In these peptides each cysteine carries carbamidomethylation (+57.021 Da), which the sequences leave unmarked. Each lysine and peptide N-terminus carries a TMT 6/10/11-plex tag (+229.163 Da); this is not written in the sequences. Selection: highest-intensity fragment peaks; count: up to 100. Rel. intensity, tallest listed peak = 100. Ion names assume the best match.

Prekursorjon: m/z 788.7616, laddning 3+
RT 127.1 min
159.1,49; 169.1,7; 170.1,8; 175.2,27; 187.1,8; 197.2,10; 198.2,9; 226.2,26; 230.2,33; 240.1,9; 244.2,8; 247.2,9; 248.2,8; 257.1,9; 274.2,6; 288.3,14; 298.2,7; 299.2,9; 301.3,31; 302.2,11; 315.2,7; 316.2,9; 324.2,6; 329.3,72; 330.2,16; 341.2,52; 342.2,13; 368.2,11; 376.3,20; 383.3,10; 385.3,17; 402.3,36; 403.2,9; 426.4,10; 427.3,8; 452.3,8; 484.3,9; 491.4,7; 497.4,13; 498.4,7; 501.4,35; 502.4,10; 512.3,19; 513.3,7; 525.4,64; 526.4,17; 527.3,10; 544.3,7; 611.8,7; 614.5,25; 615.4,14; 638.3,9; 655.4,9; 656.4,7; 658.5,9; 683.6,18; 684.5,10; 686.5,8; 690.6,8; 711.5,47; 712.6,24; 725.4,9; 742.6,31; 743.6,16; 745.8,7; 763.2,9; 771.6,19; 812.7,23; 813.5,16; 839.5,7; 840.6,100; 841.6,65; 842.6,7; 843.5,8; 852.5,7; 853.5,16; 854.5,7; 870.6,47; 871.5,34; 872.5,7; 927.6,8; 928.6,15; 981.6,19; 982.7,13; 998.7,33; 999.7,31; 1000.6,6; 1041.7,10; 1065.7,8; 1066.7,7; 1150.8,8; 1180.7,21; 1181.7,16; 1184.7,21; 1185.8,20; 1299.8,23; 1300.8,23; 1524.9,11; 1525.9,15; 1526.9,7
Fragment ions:
* 175.2 = y1
* 288.3 = y2
* 402.3 = y3
* 501.4 = y4
* 614.5 = y5
* 742.6 = y6
* 870.6 = y7
* 998.7 = y8
* 1184.7 = y9
* 1299.8 = y10
* 1524.9 = y12
* 763.2 = y12 2+
* 329.3 = b1
* 426.4 = b2
* 525.4 = b3
* 711.5 = b4
* 840.6 = b5
* 1065.7 = b7
* 1180.7 = b8
* 385.3 = y3-NH3
* 852.5 = y7-H2O
* 853.5 = y7-NH3
* 301.3 = a1
* 497.4 = a3
* 683.6 = a4
* 159.1 = immonium W
* 403.2 = y3 isotope
* 502.4 = y4 isotope
* 526.4 = b3 isotope
* 712.6 = b4 isotope
* 743.6 = y6 isotope
* 841.6 = b5 isotope
* 854.5 = y7-NH3 isotope
* 871.5 = y7 isotope
* 1066.7 = b7 isotope
* 1181.7 = b8 isotope
* 1300.8 = y10 isotope
Hits:
#1 VPVWEPQDWQQQLVNIR (confident)
Mods: only the fixed ones
Calculated monoisotopic mass: 2363.2589 Da
Matched intensity: 58%
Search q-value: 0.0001
Residues whose order the peaks leave open: P6-Q7

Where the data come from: Species of origin: Homo sapiens. Enzyme: trypsin. Recorded with HCD fragmentation (instrument: Orbitrap Fusion). The fragment scans are low resolution (about ±0.5 m/z).